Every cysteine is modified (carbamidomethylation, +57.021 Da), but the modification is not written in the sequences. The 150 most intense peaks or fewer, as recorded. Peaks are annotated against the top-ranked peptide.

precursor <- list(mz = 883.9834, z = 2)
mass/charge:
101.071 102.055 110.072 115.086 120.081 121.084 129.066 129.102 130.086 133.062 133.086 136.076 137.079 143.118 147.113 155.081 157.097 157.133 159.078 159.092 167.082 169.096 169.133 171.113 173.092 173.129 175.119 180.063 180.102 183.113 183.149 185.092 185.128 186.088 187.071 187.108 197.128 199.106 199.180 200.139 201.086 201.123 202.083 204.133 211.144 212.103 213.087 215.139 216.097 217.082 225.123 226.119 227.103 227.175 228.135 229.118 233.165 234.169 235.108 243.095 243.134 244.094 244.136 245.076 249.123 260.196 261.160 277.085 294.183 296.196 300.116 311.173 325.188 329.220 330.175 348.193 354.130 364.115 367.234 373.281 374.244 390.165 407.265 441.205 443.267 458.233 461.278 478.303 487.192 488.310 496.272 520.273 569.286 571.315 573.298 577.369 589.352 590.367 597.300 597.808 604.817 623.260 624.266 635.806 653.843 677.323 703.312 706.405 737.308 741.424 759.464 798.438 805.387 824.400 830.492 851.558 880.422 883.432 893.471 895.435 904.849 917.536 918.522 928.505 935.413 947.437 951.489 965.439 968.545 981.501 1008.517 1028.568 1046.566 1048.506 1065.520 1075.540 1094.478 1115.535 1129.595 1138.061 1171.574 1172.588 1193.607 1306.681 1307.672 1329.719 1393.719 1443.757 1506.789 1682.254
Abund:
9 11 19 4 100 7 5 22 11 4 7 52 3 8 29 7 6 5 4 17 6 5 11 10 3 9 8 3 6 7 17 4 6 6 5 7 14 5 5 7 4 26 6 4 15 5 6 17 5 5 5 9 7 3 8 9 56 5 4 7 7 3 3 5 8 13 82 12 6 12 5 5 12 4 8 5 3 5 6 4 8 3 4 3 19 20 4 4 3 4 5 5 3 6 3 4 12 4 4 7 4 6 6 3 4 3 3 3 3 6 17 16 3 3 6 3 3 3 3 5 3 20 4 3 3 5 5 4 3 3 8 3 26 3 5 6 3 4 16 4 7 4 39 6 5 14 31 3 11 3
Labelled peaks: y1 +K at 147.113, y2 +L at 260.196, y3 +L at 373.281, y4 +D at 488.310, y5 +T at 589.352, y7 +GL at 759.464, y8 +A at 830.492, y9 +S at 917.536, y10 +E at 1046.566, y11 +M(+15.99) at 1193.607, y11²⁺ at 597.300, y12 +L at 1306.681, y12²⁺ at 653.843, y13 +S at 1393.719, y14 +L at 1506.789, b2 +IF at 261.160, b3 +L at 374.244, b4 +S at 461.278, b9 at 1008.517, b10 +G at 1065.520, y1-H2O at 129.102, y1-NH3 at 130.086, y10-H2O at 1028.568, y13-CH4SO at 1329.719, b4-H2O at 443.267, a2 at 233.165, internal AG-CO at 101.071, internal AG at 129.066, internal GL-CO at 143.118, internal SA at 159.078, internal GL at 171.113, internal LS-CO at 173.129, internal LS-H2O at 183.113, internal LT-H2O at 197.128, internal LL-CO at 199.180, internal LS at 201.123, internal LT at 215.139, internal SAG at 216.097, internal ES at 217.082, internal LL at 227.175, internal DL at 229.118, internal M(+15.99)E at 277.085, internal FLS at 348.193, internal M(+15.99)ES at 364.115, internal LM(+15.99)E at 390.165, imm. E at 102.055, imm. F at 120.081, imm. F M+1 at 121.084, a2 M+1 at 234.169
Top hit: IFLSLM(+15.99)ESAGLTDLLK (secure)
Modified residues: oxidation on M6; Theoretical neutral mass: 1765.9536 Da; Precursor mass error: -0.8 ppm; Explained intensity: 54%; Observed mass: 1765.952 Da; Residues the ladder does not order: I1-F2

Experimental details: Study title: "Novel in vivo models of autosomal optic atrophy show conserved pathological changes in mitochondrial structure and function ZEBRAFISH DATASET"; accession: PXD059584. The sample analysed here came from Danio rerio. Experimental condition: material: larval heads. Enzymatic digestion was performed using trypsin. The spectra were recorded on Q Exactive. The peak lists were processed by MaxQuant, which moves fragments of known charge to their 1+ m/z.